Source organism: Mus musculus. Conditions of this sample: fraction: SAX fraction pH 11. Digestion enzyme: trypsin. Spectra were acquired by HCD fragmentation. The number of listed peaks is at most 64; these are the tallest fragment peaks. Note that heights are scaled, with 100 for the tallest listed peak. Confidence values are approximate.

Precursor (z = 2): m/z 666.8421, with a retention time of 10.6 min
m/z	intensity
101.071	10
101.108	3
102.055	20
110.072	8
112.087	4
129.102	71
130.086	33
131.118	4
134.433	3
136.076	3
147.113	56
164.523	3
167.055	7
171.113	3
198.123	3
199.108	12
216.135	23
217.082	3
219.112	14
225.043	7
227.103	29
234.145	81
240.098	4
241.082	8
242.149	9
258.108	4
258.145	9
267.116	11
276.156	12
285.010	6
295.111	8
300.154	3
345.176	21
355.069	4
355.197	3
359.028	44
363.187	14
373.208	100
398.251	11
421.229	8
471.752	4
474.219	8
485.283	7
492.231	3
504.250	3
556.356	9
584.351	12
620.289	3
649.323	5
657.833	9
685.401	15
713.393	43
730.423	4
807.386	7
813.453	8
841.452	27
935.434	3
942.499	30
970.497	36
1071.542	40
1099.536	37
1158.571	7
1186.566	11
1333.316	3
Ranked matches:
1. LQRSVEQEESK	almost certain, 99%
Mods: none; Molecular formula: C54H93N17O22; Calculated mass: 1331.6681 Da; Precursor error: +1.2 ppm; Cleavages seen: 9 of 10; Neutral mass: 1331.670 Da; Order not shown by the fragments: L1-Q2
Peak annotations: {"y1+": 147.113, "y2+": 234.145, "y3+": 363.187, "y4+": 492.231, "y5+": 620.289, "y8+": 935.434, "b2+": 242.149, "b3+": 398.251, "b4+": 485.283, "b5+": 584.351, "b6+": 713.393, "b7+": 841.452, "b7++": 421.229, "b8+": 970.497, "b9+": 1099.536, "b10+": 1186.566, "y1-H2O+": 129.102, "y1-NH3+": 130.086, "y2-H2O+": 216.135, "y3-H2O+": 345.176, "y4-H2O+": 474.219, "a5+": 556.356, "a6+": 685.401, "a7+": 813.453, "a8+": 942.499, "a9+": 1071.542, "a10+": 1158.571, "precursor-H2O++": 657.833, "internal-ES": 217.082, "internal-EQ-H2O": 240.098, "internal-EQ": 258.108, "immonium Q": 101.071, "immonium K": 101.108, "immonium E": 102.055, "immonium R-NH3": 112.087}